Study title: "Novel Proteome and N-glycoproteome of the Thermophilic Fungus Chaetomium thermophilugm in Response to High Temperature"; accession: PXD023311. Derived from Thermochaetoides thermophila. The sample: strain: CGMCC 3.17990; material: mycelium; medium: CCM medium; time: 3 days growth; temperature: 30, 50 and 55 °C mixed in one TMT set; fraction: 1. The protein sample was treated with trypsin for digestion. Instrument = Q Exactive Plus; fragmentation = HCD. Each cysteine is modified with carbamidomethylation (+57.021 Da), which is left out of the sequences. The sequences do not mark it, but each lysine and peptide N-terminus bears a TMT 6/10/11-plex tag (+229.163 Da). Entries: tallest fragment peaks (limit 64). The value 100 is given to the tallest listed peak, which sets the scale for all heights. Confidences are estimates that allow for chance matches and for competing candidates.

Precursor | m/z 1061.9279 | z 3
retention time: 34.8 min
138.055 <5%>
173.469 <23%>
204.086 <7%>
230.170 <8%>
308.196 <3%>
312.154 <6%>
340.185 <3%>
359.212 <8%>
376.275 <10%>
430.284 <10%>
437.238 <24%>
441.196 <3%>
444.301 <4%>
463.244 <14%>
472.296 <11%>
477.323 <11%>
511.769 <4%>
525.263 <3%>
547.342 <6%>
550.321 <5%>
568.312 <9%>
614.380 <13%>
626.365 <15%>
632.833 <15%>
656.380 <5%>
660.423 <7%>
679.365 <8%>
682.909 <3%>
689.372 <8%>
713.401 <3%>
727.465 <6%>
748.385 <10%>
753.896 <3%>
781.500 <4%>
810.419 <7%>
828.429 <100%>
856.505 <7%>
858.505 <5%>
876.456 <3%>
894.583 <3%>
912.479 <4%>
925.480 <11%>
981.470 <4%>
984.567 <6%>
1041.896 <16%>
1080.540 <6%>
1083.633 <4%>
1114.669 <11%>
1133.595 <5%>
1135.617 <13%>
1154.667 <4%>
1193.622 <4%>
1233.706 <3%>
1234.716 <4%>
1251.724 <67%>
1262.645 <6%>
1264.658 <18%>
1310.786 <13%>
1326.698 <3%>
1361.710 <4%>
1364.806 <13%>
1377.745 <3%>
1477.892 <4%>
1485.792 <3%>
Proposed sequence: SLPEGDPPIEIESLIIPAVQELHTK
How sure: good
Other candidates: none in contention
Elemental formula: C139[13C]8H241N31[15N]2O44
Precursor neutral mass: 3182.762 Da
Stretches of unproven order: S1-L2, P3-E4, P8-I9, E12-L14
Annotation: 230.170 is whole tag; 308.196 is internal PPI; 340.185 is internal LPE; 376.275 is y1; 430.284 is b2; 437.238 is internal PPIE; 477.323 is y2; 525.263 is internal PAVQE; 550.321 is internal PPIEI; 614.380 is y3; 626.365 is y9++; 656.380 is b4; 679.365 is internal PPIEIE; 682.909 is y10++; 713.401 is b5; 727.465 is y4; 810.419 is b6-H2O; 828.429 is b6; 856.505 is y5; 925.480 is b7; 984.567 is y6; 1083.633 is y7; 1135.617 is b9; 1154.667 is y8; 1233.706 is y9-H2O; 1234.716 is y9-H2O iso1; 1251.724 is y9; 1264.658 is b10; 1364.806 is y10; 1377.745 is b11; 1477.892 is y11